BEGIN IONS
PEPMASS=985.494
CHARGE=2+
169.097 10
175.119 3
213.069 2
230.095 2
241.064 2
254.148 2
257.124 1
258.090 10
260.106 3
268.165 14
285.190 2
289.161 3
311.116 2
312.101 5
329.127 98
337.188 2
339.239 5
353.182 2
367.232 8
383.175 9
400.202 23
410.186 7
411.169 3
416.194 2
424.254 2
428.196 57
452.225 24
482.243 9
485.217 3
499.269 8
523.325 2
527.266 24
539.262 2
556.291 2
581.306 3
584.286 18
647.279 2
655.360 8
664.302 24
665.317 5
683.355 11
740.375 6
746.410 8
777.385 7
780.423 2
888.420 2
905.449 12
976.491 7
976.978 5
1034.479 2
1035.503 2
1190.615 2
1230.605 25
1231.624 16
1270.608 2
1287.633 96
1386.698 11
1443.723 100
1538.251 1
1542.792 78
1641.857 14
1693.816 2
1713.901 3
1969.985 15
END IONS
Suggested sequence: C[Carbamidomethyl]PAVVGVGPVEQLPDYNR (very strong, 99%)
Monoisotopic mass: 1968.9727 Da | Intensity explained: 89% | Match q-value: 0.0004 | Protein: Mitochondrial-processing peptidase subunit beta (NEMVEDRAFT_v1g168160, A7S9Y6) | Protein's organism: Nematostella vectensis | Order taken from the database: C1-P2, P9-V10, P14-D15
Peaks accounted for: y1 = 175.119; y2 = 289.161; y3 = 452.225; y5 = 664.302; y6 = 777.385; y7 = 905.449; y8 = 1034.479; y10 = 1230.605; y11 = 1287.633; y12 = 1386.698; y13 = 1443.723; y14 = 1542.792; y15 = 1641.857; b2 = 258.090; b3 = 329.127; b4 = 428.196; b5 = 527.266; b6 = 584.286; b7 = 683.355; b8 = 740.375; y5-NH3 = 647.279; y7-NH3 = 888.420; y11-NH3 = 1270.608; b3-H2O = 311.116; b4-H2O = 410.186; a2 = 230.095; a4 = 400.202; a5 = 499.269; a6 = 556.291; a7 = 655.360; p-H2O^2+ = 976.491; p-NH3^2+ = 976.978; p = 1969.985; internal PA = 169.097; internal VGP = 254.148; internal PAV = 268.165; internal PAVV = 367.232; internal PAVVG = 424.254; internal PAVVGV = 523.325

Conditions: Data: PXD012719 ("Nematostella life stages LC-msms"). Biological source: Nematostella vectensis. Proteolytic enzyme: trypsin. Data were collected on Q Exactive. These are deconvoluted peaks, so an ion of higher charge, the precursor included, can appear at its 1+ m/z.